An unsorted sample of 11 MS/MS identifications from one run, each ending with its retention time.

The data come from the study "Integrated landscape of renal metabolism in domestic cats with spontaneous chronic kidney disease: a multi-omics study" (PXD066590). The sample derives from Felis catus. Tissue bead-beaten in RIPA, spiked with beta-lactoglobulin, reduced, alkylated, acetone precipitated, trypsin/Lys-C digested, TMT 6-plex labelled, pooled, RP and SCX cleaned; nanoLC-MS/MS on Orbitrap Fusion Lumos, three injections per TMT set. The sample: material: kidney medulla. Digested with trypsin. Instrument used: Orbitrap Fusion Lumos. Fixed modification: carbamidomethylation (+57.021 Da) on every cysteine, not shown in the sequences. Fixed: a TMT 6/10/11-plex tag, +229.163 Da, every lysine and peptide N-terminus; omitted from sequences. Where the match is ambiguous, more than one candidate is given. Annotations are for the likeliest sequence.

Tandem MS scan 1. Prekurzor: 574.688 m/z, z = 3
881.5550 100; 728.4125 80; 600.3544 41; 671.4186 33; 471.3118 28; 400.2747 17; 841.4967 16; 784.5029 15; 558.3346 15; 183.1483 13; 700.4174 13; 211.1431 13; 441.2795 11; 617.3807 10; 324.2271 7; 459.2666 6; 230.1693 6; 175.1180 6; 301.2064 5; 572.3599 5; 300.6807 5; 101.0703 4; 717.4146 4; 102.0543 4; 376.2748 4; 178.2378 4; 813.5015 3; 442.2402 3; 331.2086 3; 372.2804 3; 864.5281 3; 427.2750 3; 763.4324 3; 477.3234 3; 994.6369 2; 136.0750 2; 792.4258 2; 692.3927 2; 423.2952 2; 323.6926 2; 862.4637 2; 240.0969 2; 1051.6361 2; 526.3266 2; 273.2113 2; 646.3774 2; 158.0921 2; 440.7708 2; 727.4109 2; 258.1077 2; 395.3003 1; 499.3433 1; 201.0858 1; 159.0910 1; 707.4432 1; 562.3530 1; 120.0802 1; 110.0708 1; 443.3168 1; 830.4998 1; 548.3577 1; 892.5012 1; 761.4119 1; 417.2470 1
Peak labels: {"101.0703": "imm Q", "102.0543": "imm E", "158.0921": "y1-NH3", "175.1180": "y1", "183.1483": "int. IP-CO", "201.0858": "int. AE", "211.1431": "int. IP", "230.1693": "cleaved tag", "240.0969": "int. EQ-H2O", "258.1077": "int. EQ", "273.2113": "a1", "301.2064": "b1", "324.2271": "int. IPL", "331.2086": "y3", "372.2804": "a2", "400.2747": "b2", "423.2952": "int. PLLV", "441.2795": "y8^2+", "442.2402": "y4-NH3", "443.3168": "a3", "459.2666": "y4", "471.3118": "b3", "558.3346": "y5", "572.3599": "a4", "600.3544": "b4", "671.4186": "y6", "700.4174": "a5", "728.4125": "b5", "784.5029": "y7", "813.5015": "a6", "841.4967": "b6", "864.5281": "y8-NH3", "881.5550": "y8", "994.6369": "y9", "1051.6361": "b8"}
Leading candidate: AVAEQIPLLVQGVR
Certainty: high
Recorded at 132.0 min

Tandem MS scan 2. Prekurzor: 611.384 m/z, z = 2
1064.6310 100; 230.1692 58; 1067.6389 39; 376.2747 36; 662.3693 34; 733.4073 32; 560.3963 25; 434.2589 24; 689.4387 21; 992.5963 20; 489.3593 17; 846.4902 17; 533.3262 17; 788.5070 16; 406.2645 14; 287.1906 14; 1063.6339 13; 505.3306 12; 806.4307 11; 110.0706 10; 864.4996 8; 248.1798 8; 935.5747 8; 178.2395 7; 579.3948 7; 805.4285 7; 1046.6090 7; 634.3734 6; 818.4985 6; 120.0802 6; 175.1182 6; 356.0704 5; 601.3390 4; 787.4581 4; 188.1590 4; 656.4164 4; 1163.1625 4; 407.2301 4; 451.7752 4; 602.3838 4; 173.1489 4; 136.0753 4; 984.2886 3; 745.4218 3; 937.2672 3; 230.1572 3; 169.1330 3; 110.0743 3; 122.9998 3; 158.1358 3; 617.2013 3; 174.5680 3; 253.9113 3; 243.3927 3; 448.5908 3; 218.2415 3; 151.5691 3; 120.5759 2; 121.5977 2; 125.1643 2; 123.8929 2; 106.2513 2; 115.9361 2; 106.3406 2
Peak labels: {"120.0802": "imm F", "230.1692": "cleaved tag", "287.1906": "b1", "376.2747": "y1", "406.2645": "a2", "434.2589": "b2", "489.3593": "y2", "505.3306": "a3", "533.3262": "b3", "560.3963": "y3", "634.3734": "a4", "662.3693": "b4", "689.4387": "y4", "733.4073": "b5", "788.5070": "y5", "818.4985": "a6", "846.4902": "b6", "935.5747": "y6"}
Leading candidate: GFVEALK
Certainty: high
Recorded at 86.7 min

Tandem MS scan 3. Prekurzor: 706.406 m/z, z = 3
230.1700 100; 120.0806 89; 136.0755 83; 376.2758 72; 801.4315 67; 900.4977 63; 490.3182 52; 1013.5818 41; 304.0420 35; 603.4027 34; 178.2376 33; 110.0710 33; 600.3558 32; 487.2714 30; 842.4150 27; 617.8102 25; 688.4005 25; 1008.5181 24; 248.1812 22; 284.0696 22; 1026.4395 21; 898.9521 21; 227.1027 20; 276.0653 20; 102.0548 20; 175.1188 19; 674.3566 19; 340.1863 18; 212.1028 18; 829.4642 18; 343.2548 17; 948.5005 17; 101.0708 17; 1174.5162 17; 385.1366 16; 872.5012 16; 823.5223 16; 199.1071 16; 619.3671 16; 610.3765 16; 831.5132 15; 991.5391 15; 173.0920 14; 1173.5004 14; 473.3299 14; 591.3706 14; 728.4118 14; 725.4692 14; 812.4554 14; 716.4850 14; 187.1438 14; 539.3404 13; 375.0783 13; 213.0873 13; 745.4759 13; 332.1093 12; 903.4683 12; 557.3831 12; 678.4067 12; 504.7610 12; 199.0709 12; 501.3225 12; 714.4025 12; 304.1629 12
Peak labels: {"102.0548": "imm E", "230.1700": "cleaved tag", "376.2758": "y1", "473.3299": "a3", "487.2714": "y6-H2O^2+", "490.3182": "y2", "501.3225": "b3", "600.3558": "y8-H2O^2+", "603.4027": "y3", "716.4850": "y4", "801.4315": "b6", "831.5132": "y5", "872.5012": "a7", "900.4977": "b7", "991.5391": "y6", "1013.5818": "b8"}
Leading candidate: ASLENGVLLCDLINK
Certainty: high
Recorded at 147.1 min

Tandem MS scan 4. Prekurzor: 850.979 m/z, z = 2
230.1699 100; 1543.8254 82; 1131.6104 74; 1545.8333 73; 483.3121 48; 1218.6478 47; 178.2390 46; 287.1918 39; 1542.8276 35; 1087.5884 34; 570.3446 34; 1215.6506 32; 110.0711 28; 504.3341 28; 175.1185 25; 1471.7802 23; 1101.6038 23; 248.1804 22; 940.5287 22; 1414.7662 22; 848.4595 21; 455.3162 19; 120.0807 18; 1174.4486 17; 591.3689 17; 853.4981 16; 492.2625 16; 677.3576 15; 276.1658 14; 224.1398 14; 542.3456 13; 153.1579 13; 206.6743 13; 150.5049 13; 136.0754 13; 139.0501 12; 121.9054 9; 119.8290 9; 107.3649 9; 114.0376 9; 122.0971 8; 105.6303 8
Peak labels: {"120.0807": "imm F", "175.1185": "y1", "230.1699": "cleaved tag", "276.1658": "y2", "287.1918": "b1", "455.3162": "a3", "483.3121": "b3", "542.3456": "a4", "570.3446": "b4", "848.4595": "y7", "853.4981": "b7", "940.5287": "b8", "1087.5884": "b9", "1131.6104": "y10", "1215.6506": "b10", "1218.6478": "y11", "1414.7662": "y13"}
Leading candidate: GPVSPSVSFQPLTR
Certainty: high
Recorded at 102.1 min

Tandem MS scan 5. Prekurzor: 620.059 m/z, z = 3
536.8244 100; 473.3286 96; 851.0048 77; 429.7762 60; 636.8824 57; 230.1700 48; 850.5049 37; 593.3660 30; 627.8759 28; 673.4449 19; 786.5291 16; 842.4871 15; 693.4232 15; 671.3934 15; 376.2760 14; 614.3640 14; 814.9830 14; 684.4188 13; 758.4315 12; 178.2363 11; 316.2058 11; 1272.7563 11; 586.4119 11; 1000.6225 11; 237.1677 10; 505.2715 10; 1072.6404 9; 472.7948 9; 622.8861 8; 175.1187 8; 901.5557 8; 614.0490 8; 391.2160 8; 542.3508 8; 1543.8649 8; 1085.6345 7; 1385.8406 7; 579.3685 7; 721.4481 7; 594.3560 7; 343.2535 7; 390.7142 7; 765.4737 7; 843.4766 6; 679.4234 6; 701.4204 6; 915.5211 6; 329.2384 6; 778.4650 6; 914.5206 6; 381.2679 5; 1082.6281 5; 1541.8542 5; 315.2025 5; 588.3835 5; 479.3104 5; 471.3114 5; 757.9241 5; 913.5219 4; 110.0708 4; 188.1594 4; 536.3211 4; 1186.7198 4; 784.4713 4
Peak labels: {"230.1700": "cleaved tag", "237.1677": "y2^2+", "329.2384": "b1", "376.2760": "y1", "429.7762": "b4^2+", "473.3286": "y2", "479.3104": "b5^2+", "536.8244": "b6^2+", "586.4119": "y3", "593.3660": "b7^2+", "614.0490": "p-H2O^3+", "627.8759": "b8-H2O^2+", "636.8824": "b8^2+", "673.4449": "y4", "684.4188": "b9-H2O^2+", "693.4232": "b9^2+", "765.4737": "y10^2+", "786.5291": "y5", "901.5557": "y6", "1000.6225": "y7", "1072.6404": "b6", "1272.7563": "b8", "1385.8406": "b9"}
Leading candidate: VKGDVDLSLPK
Certainty: high
Recorded at 87.3 min

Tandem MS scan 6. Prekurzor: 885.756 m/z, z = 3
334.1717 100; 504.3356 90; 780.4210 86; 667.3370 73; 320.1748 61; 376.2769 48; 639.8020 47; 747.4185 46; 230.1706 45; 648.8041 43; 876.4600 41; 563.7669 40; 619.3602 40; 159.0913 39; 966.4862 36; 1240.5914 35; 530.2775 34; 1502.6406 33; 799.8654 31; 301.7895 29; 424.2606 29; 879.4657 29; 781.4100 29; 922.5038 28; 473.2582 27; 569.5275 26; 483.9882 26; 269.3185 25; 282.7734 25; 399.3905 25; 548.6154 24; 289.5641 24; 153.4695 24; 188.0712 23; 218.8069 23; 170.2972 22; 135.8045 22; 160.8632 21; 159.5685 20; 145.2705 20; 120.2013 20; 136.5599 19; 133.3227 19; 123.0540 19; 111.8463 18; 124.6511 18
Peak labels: {"159.0913": "imm W", "230.1706": "cleaved tag", "334.1717": "b4^2+", "376.2769": "y1", "473.2582": "b2", "504.3356": "y2", "530.2775": "b3", "563.7669": "b7^2+", "619.3602": "y3", "648.8041": "b9-H2O^2+", "667.3370": "b4", "747.4185": "y4", "780.4210": "b5", "799.8654": "b12-H2O^2+", "876.4600": "y5", "966.4862": "b6", "1240.5914": "y8"}
Leading candidate: QDGHLWCSTTSNYEQDQK
Certainty: high
Recorded at 44.9 min

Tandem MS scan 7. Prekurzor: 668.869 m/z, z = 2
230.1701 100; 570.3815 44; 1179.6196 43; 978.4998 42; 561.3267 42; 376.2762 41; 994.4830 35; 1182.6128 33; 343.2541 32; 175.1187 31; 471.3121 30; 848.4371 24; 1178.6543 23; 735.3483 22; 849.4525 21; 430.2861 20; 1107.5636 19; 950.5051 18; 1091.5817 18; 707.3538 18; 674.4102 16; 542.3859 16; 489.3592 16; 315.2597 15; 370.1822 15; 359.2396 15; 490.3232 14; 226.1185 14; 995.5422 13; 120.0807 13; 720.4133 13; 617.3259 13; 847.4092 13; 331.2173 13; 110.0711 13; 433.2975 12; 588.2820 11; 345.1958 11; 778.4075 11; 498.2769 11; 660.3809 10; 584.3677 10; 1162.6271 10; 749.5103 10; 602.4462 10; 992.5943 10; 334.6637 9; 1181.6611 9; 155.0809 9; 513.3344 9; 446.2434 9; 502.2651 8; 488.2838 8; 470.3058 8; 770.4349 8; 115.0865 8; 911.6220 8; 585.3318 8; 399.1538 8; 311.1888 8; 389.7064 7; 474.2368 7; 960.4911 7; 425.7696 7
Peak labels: {"120.0807": "imm F", "175.1187": "y1", "230.1701": "cleaved tag", "315.2597": "a1", "343.2541": "b1", "359.2396": "y3", "488.2838": "y4", "490.3232": "b2", "617.3259": "y5", "720.4133": "b4", "847.4092": "y7", "849.4525": "b5", "950.5051": "a6", "960.4911": "b6-H2O", "978.4998": "b6", "994.4830": "y8", "1091.5817": "b7", "1162.6271": "b8"}
Leading candidate: LFTEEELAR
Certainty: high
Looks chimeric with: DENFILK [z=2] - y1 376.2762, b2 474.2368, y2 489.3592, b3 588.2820, y3 602.4462, b4 735.3483, y4 749.5103, b5 848.4371, y6 992.5943
Recorded at 92.7 min

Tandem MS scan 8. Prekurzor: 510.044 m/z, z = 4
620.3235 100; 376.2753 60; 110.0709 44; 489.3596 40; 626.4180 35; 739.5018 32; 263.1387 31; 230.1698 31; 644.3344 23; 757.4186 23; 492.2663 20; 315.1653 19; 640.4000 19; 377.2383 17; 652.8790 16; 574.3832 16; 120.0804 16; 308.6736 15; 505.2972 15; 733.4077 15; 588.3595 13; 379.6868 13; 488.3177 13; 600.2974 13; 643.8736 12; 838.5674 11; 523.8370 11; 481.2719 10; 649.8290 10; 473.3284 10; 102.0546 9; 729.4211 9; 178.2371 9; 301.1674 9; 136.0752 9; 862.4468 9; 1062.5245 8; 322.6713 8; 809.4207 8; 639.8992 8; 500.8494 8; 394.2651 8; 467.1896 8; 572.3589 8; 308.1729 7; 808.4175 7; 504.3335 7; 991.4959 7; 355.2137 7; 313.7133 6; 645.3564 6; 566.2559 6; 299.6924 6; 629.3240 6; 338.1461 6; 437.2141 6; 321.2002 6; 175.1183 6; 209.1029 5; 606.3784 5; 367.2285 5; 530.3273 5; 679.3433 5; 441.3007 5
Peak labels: {"102.0546": "imm E", "110.0709": "imm H", "120.0804": "imm F", "209.1029": "int. AH", "230.1698": "cleaved tag", "308.1729": "int. AHV", "313.7133": "y3^2+", "338.1461": "int. EAH", "355.2137": "y10^4+", "376.2753": "y1", "377.2383": "b1", "437.2141": "int. EAHV", "467.1896": "int. EEAH", "488.3177": "y6^2+", "489.3596": "y2", "505.2972": "b2", "523.8370": "y7^2+", "588.3595": "y8^2+", "600.2974": "b8^2+", "620.3235": "b3", "626.4180": "y3", "643.8736": "y9-H2O^2+", "649.8290": "b9^2+", "652.8790": "y9^2+", "733.4077": "b4", "739.5018": "y4", "838.5674": "y5", "862.4468": "b5", "991.4959": "b6", "1062.5245": "b7"}
Leading candidate: FQDIEEAHVIHIK
Certainty: high
Recorded at 89.0 min

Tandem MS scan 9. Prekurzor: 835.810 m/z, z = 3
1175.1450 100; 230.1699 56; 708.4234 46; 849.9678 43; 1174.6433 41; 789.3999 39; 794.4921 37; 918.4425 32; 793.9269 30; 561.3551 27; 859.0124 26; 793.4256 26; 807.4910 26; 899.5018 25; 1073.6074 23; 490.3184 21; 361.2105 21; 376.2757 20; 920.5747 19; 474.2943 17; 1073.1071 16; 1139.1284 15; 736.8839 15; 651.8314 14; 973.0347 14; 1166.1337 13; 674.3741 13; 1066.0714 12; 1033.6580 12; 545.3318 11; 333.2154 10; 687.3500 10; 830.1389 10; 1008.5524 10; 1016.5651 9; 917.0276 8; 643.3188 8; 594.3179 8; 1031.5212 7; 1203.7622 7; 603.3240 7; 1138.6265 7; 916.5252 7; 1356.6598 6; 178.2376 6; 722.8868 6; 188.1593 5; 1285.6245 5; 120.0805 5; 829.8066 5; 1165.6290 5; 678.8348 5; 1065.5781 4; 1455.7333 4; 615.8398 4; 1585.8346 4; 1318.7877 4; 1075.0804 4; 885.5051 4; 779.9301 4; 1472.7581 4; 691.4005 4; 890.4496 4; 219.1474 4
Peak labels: {"120.0805": "imm F", "230.1699": "cleaved tag", "333.2154": "a1", "361.2105": "b1", "376.2757": "y1", "474.2943": "b2", "490.3184": "y2", "545.3318": "b3", "561.3551": "y3", "594.3179": "b8^2+", "643.3188": "b9-NH3^2+", "651.8314": "b9^2+", "674.3741": "b4", "678.8348": "b10-NH3^2+", "687.3500": "b10^2+", "691.4005": "y4-NH3", "708.4234": "y4", "736.8839": "b11^2+", "789.3999": "b5", "793.4256": "b12^2+", "793.9269": "b12^2+ isotope", "794.4921": "y12^2+", "807.4910": "y5", "829.8066": "p-H2O^3+", "830.1389": "p-NH3^3+", "849.9678": "b13^2+", "859.0124": "y13^2+", "890.4496": "a6", "899.5018": "b14^2+", "916.5252": "y14^2+", "917.0276": "y14^2+ isotope", "918.4425": "b6", "920.5747": "y6", "973.0347": "b15^2+", "1008.5524": "b16^2+", "1016.5651": "y16^2+", "1031.5212": "b7", "1033.6580": "y7", "1065.5781": "b17^2+", "1073.1071": "y17^2+", "1073.6074": "y17^2+ isotope", "1203.7622": "y9", "1285.6245": "b9-NH3", "1318.7877": "y10", "1356.6598": "b10-NH3", "1455.7333": "b11-NH3", "1472.7581": "b11", "1585.8346": "b12"}
Leading candidate: MLAEDELRDAVLLVFANK
Certainty: high
Recorded at 159.8 min

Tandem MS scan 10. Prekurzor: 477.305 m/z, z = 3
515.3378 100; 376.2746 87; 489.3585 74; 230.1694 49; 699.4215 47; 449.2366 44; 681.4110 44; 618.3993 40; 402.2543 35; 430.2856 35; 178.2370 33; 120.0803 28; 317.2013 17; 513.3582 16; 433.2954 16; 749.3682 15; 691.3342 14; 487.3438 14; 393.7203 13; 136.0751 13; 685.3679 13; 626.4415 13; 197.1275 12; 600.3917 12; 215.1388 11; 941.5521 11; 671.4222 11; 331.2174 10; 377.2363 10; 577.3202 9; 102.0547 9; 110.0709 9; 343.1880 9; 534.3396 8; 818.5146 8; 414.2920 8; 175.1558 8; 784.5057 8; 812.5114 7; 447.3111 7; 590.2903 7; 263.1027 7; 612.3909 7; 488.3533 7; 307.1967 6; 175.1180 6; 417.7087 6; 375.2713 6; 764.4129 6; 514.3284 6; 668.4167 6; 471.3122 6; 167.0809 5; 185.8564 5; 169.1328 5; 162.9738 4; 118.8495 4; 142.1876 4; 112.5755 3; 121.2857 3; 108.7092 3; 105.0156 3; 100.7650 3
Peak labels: {"102.0547": "imm E", "230.1694": "cleaved tag", "331.2174": "b1", "376.2746": "y1", "402.2543": "b2", "487.3438": "a3", "489.3585": "y2", "515.3378": "b3", "600.3917": "y3-H2O", "612.3909": "b4", "618.3993": "y3", "681.4110": "b5-H2O", "699.4215": "b5", "784.5057": "a6", "812.5114": "b6", "818.5146": "y5", "941.5521": "b7"}
Leading candidate: TALPSLELK
Certainty: high
Recorded at 113.7 min

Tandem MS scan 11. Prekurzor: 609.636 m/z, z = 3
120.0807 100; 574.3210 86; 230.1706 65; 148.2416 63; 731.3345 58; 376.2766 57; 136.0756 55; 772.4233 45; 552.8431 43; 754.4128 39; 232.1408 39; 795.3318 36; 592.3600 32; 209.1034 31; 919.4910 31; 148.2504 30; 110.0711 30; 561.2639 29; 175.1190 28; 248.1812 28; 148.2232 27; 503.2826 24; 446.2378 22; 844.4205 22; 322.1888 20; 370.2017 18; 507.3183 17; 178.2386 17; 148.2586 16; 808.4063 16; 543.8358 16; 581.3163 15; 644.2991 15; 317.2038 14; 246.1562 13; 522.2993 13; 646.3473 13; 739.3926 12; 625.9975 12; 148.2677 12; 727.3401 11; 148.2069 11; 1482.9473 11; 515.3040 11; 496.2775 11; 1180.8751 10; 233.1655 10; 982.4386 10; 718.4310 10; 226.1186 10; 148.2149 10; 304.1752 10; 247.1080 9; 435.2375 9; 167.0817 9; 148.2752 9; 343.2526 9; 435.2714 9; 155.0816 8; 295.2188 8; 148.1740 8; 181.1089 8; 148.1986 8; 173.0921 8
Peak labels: {"120.0807": "imm F", "175.1190": "y1", "230.1706": "cleaved tag", "232.1408": "y2", "317.2038": "b1", "446.2378": "y4", "503.2826": "b2", "561.2639": "y5", "574.3210": "b3", "644.2991": "y6-CH4SO", "731.3345": "y7-CH4SO", "754.4128": "b5-H2O", "772.4233": "b5", "795.3318": "y7", "844.4205": "y8-CH4SO", "919.4910": "b6"}
Leading candidate: SWAPTFLSM(+15.99)DVDGR
Certainty: high
Recorded at 130.8 min